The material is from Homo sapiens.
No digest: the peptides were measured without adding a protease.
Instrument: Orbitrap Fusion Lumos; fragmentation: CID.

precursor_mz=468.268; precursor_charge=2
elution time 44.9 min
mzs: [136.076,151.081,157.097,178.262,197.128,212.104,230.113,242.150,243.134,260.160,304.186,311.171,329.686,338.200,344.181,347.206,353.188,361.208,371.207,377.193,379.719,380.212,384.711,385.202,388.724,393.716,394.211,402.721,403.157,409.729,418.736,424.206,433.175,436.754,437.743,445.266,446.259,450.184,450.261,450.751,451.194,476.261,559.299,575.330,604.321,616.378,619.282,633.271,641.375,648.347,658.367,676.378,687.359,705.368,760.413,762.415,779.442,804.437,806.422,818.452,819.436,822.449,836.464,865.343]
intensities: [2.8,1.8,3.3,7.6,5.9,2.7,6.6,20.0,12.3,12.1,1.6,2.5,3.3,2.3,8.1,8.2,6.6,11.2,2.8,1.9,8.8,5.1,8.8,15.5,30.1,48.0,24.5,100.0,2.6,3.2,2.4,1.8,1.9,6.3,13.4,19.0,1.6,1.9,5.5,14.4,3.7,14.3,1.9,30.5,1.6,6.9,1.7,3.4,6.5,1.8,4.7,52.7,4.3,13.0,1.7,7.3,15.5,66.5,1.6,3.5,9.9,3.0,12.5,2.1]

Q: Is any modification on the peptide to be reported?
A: No modifications to list.

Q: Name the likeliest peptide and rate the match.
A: VGYRVTQI
Posterior probability: 99%

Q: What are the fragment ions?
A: b7(2+) at 402.72 | b7 at 804.44 | b6 at 676.38 | b7-H2O(2+) at 393.72 | b5 at 575.33 | b7-NH3(2+) at 394.21 | y2-H2O at 242.15 | y6 at 779.44 | b4 at 476.26 | y7 at 836.46 | y2-NH3 at 243.13 | y2 at 260.16 | y3 at 361.21 | y7-NH3 at 819.44 | y3-NH3 at 344.18 | y6-NH3 at 762.42 | y5 at 616.38 | internal TQ at 230.11 | b6-H2O at 658.37 | y7-H2O at 818.45 | b6-H2O(2+) at 329.69 | b2 at 157.10 | y7-H2O(2+) at 409.73 | immonium Y at 136.08 | internal TQ-H2O at 212.10 | y7(2+) at 418.74 | internal GYR at 377.19